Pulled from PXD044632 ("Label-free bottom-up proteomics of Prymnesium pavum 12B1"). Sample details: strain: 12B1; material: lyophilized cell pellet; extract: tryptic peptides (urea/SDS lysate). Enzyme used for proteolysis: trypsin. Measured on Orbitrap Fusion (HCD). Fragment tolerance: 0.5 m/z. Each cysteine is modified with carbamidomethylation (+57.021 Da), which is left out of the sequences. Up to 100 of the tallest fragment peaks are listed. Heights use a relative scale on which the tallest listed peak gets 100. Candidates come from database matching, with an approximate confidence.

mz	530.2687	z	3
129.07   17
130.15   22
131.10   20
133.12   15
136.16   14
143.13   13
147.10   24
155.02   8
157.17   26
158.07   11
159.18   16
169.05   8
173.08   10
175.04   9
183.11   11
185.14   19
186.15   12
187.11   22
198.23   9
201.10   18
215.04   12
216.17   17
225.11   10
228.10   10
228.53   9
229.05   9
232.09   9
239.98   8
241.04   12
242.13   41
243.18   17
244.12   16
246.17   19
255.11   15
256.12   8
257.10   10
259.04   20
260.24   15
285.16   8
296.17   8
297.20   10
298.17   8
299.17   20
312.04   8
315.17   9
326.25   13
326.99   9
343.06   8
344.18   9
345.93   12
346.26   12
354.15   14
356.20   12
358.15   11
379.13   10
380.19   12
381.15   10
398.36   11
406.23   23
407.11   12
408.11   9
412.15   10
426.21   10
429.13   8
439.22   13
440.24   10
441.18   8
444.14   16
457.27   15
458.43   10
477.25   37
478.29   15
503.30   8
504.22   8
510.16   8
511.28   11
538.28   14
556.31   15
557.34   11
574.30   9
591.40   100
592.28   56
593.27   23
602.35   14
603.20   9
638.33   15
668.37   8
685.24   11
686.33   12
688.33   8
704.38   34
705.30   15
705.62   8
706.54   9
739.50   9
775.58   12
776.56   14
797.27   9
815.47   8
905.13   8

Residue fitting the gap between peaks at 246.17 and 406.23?
The match is cysteine (C) with carbamidomethylation: gap 160.06, residue mass 160.03.

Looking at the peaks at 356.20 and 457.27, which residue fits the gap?
The spacing of 101.07 matches threonine (T), whose residue mass is 101.05.

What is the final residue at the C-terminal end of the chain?
It is lysine (K).

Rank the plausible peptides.
IQNTVEEAINACVK
Probability correct: 0.99

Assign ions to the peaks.
147.10 y1+ | 246.17 y2+ | 406.23 y3+ | 477.25 y4+ | 591.40 y5+ | 704.38 y6+ | 242.13 b2+ | 356.20 b3+ | 457.27 b4+ | 556.31 b5+ | 129.07 y1-H2O+ | 574.30 y5-NH3+ | 686.33 y6-H2O+ | 225.11 b2-NH3+ | 439.22 b4-H2O+ | 538.28 b5-H2O+ | 668.37 b6-NH3+ | 478.29 y4+ isotope | 705.30 y6+ isotope

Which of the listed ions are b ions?
b2, b3, b4 and b5.

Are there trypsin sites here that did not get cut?
The peptide contains none.

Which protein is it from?
phosphopyruvate hydratase (AB1Y20_006690, A0AB34IZ43), residues 15 to 28.